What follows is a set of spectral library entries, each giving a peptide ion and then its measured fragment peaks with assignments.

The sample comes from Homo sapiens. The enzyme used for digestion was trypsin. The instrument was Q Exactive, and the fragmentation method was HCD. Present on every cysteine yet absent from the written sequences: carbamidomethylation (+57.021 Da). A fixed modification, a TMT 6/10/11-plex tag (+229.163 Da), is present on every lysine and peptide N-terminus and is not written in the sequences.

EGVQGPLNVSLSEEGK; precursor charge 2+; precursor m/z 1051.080
120.056/3, 138.055/20, 151.046/4, 168.066/6, 171.745/3, 173.149/3, 177.162/3, 188.159/6
191.296/4, 201.276/4, 204.087/4, 224.244/4, 230.170/100 (tag ion), 248.181/10, 264.045/6, 281.191/4
331.218/23 (a1), 359.213/37 (b1), 376.276/21 (y1), 393.233/24, 416.235/50 (b2), 433.297/59 (y2), 487.308/45 (a3), 492.301/9
499.563/5, 515.303/54 (b3), 516.923/7, 541.873/6, 562.339/28 (y3), 605.385/11, 615.365/10 (a4), 643.360/75 (b4)
656.267/6, 700.382/41 (b5), 778.414/44 (y5), 866.515/8, 882.526/8, 978.533/37 (y7), 1024.561/32 (b8), 1042.571/9 (parent-NH3^2)
1070.825/6, 1077.604/7 (y8), 1107.745/6, 1123.630/12 (b9), 1191.648/10 (y9), 1267.664/27, 1328.474/7, 1401.777/18 (y11)
1458.789/12 (y12), 1569.827/8 (y13-NH3), 1742.939/7 (y15), 1912.009/8, 1927.028/9, 1943.043/9, 1944.024/19, 1947.038/24
1995.926/7
ID confidence: almost certain

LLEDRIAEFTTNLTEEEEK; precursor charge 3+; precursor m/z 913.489
120.081/12 (imm. F), 173.150/4, 176.160/10, 188.160/8, 201.087/4 (int AE), 203.103/5 (int TT), 213.088/4 (int TE-H2O), 216.098/5 (int TN)
218.150/4, 230.170/100 (tag ion), 231.098/7 (int TE), 241.082/5 (int EE-H2O), 248.181/7, 249.124/4 (int FT), 255.109/4, 259.093/4 (int EE)
315.260/17 (a1), 329.182/6 (int TNL), 343.255/28 (b1), 376.276/54 (y1), 428.758/10 (b5^2), 456.339/13 (b2), 476.789/4 (b6-NH3^2), 487.309/5 (y2-H2O)
505.319/36 (y2), 520.821/3 (b7^2), 571.344/7, 585.340/18 (b8^2), 585.383/16 (b3), 616.352/6 (y3-H2O), 634.362/33 (y3), 644.876/6
658.876/6 (b9^2), 687.386/6, 695.404/5, 695.902/7, 700.409/33 (b4), 700.891/5 (b10-NH3^2), 709.400/9 (b10^2), 709.900/9 (b10^2 M+1)
737.911/6, 745.396/8 (y4-H2O), 745.926/7, 750.917/6 (b11-H2O^2), 751.418/6 (b11-H2O^2 M+1), 759.922/11 (b11^2), 763.405/35 (y4), 768.938/4
794.435/3, 794.935/8, 802.947/9, 807.941/7 (b12-H2O^2), 808.439/8 (b12-NH3^2), 814.488/4, 816.945/44 (b12^2), 839.485/15 (b5-NH3)
856.512/4 (b5), 859.489/9, 873.488/11 (b13^2), 873.988/13 (b13^2 M+1), 874.425/8, 875.442/4, 892.448/27 (y5), 898.813/4
902.000/4, 902.508/5, 907.485/6 (parent-H2O^3), 907.818/12 (parent-NH3^3), 924.011/8 (b14^2), 952.569/13 (b6-NH3), 975.480/5 (y6-H2O), 980.024/4 (b15-NH3^2)
988.530/6 (b15^2), 993.496/47 (y6), 1020.029/10 (y15^2), 1020.530/16 (y15^2 M+1), 1023.609/9 (b7-NH3), 1053.053/6 (b16^2), 1078.045/9, 1106.580/13 (y7)
1116.566/3, 1117.570/4 (b17^2), 1152.648/13 (b8-NH3), 1169.677/8 (b8), 1199.106/7, 1203.603/4 (y8-NH3), 1220.623/8 (y8), 1255.650/5
1282.160/9, 1290.665/11, 1291.168/23, 1299.713/3 (b9-NH3), 1316.748/4 (b9), 1321.673/6 (y9), 1389.805/4, 1569.784/5 (y11)
1632.884/6 (b12), 1633.875/7 (b12 M+1), 1717.995/4, 1718.974/4
ID confidence: almost certain